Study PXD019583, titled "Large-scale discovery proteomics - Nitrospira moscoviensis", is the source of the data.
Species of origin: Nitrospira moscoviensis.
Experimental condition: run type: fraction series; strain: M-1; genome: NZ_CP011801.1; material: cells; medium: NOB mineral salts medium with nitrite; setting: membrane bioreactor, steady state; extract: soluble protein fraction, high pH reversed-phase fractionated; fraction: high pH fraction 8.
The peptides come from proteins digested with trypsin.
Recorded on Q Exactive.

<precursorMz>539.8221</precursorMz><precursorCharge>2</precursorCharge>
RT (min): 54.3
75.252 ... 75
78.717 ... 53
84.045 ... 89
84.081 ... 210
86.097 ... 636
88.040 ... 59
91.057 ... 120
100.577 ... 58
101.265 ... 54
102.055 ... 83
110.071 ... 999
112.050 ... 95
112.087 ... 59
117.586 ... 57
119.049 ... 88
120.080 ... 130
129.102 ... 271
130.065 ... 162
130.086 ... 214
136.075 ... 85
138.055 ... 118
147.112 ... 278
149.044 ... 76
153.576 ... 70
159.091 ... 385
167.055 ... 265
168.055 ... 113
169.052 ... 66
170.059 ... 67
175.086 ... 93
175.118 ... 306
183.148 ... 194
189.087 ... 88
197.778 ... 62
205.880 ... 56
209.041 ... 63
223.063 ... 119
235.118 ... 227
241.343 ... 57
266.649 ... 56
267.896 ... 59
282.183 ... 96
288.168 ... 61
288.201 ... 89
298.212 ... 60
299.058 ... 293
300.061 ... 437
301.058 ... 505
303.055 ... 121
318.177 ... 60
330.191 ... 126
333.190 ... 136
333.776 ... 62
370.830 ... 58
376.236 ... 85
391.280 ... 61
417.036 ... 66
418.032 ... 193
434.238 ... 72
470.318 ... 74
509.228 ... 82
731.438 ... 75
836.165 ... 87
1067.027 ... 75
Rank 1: HPLALLTWK
Certainty: 0.99
Next best: -
Modified residues: none
Molecular formula: C53H83N13O11
Calculated monoisotopic mass: 1077.6335 Da
Intensity explained: 39%
Bond coverage: 5 of 8
Source protein: Potassium channel domain-containing protein (NITMOv2_1356, A0A0K2GA84)
Position in protein: 161-169
Neutral mass: 1077.630 Da
Labelled peaks:
84.081 Imm-K-17
86.097 Imm-L/I
110.071 Imm-H
129.102 y1-18
130.086 y1-17
147.112 y1
159.091 Imm-W
235.118 b2
298.212 int. LAL
330.191 b3-18
333.190 y2
434.238 y3
731.438 y6